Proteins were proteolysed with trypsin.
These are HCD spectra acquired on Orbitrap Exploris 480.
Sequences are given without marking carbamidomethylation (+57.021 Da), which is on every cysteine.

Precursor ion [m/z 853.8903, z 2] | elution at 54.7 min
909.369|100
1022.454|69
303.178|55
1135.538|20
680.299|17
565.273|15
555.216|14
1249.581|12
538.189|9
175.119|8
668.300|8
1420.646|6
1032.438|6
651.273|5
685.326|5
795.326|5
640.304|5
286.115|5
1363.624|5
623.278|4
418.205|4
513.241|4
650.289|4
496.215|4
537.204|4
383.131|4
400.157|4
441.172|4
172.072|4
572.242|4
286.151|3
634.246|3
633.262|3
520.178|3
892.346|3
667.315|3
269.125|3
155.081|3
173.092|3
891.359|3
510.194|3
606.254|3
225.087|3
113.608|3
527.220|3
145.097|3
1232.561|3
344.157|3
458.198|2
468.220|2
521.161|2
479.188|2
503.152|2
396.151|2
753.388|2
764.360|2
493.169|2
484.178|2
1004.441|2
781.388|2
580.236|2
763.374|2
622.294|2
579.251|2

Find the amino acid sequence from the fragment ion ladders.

The precursor m/z of 853.8903 at charge 2+ translates to a neutral mass of 1705.766 Da.

The y series goes from the C-terminus, and its starting value is water plus a proton (19.018):
y1 175.119: +156.101 = R
y2 303.178: +128.059 = Q
y3 418.205: +115.027 = D
y4 565.273: +147.068 = F
y5 680.299: +115.026 = D
y6 795.326: +115.027 = D
y? 909.369: +114.043 = perhaps N, or G + G
y? 1022.454: +113.085 = L/I
y? 1135.538: +113.084 = L/I
y? 1249.581: +114.043 = N
y? 1363.624: +114.043 = N
y? 1420.646: +57.022 = G
Step from the last y ion to MH+: 286.13 = a gap, left open

b ladder, starting at 1.007 for a proton, read from the N-terminus:
b2 173.092: +172.085 = maybe A + T; order not shown
b4 344.157: +171.065 = maybe G + N; order not shown
b5 458.198: +114.041 = N
b6 572.242: +114.044 = N
b7 685.326: +113.084 = L/I

Across the two ladders, b 173.092 to the complement of y 1420.646: 114.04 = N

These steps get as far as [gap 172.085]NGNNLL[gap 114.043]DDFDQR, leaving the gaps open. I and L are not distinguished.

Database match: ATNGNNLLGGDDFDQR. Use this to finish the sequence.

172.085 Da is AT, whose residues add up to 172.085.
114.043 Da is GG, whose residues add up to 114.043.
The whole peptide comes to 1705.766 Da, against 1705.766 measured.

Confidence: 0.99
Fragment ions: y8 (909.37), y9 (1022.45), y2 (303.18), y10 (1135.54), y5 (680.30), y4 (565.27), b6-NH3 (555.22), y11 (1249.58), y1 (175.12), b7-NH3 (668.30), y13 (1420.65), b7 (685.33), y6 (795.33), internal-NGN (286.12), y12 (1363.62), y3 (418.21), internal-NGNN (400.16), b5-NH3 (441.17), internal-NG (172.07), b6 (572.24), y2-NH3 (286.15), y8-NH3 (892.35), b7-H2O (667.32), b3-H2O (269.13), b2-H2O (155.08), b2 (173.09), y8-H2O (891.36), a2 (145.10), y11-NH3 (1232.56), b4 (344.16), b5 (458.20), y9-H2O (1004.44), b8-NH3 (781.39)